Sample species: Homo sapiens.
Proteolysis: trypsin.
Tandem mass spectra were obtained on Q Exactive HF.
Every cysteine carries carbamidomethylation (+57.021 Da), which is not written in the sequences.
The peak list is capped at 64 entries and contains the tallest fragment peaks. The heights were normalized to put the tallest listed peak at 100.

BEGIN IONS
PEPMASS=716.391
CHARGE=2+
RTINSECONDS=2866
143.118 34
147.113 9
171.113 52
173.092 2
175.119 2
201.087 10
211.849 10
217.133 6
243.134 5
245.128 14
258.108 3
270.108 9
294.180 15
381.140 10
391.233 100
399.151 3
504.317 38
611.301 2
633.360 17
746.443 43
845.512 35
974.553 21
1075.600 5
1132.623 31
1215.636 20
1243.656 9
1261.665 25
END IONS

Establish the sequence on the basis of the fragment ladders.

Taking the precursor at m/z 716.391 with its charge of 2+, we get a neutral mass of 1430.767 Da.

y series, C-terminal residue first, counted from water plus a proton (19.018):
y1 147.113: +128.095 = K
y2 294.180: +147.067 = F
y3 391.233: +97.053 = P
y4 504.317: +113.084 = L/I
y5 633.360: +129.043 = E
y6 746.443: +113.083 = L/I
y7 845.512: +99.069 = V
y8 974.553: +129.041 = maybe E
y9 1075.600: +101.047 = T
y10 1132.623: +57.023 = G
y11 1261.665: +129.042 = E
Gap from the last y ion to MH+: 170.11 = possibly A + V, or G + L/I

Sequence with mass gaps: {170.11}EGT{129.041}VLELPFK. Read L as L or I.

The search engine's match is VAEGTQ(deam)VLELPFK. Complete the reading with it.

VA accounts for the 170.11 gap (calc. 170.106).
Q(deam) accounts for the 129.041 gap (calc. 129.043).
Total: 1430.766 Da calculated, 1430.767 Da from the precursor.

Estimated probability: 0.99
Marked peaks:
143.118	a2
147.113	y1
171.113	b2
173.092	internal-AE-28
201.087	internal-AE
217.133	internal-PF-28
243.134	internal-LE
245.128	internal-PF
258.108	internal-AEG
294.180	y2
391.233	y3
504.317	y4
633.360	y5
746.443	y6
845.512	y7
974.553	y8
1075.600	y9
1132.623	y10
1243.656	y11-18
1261.665	y11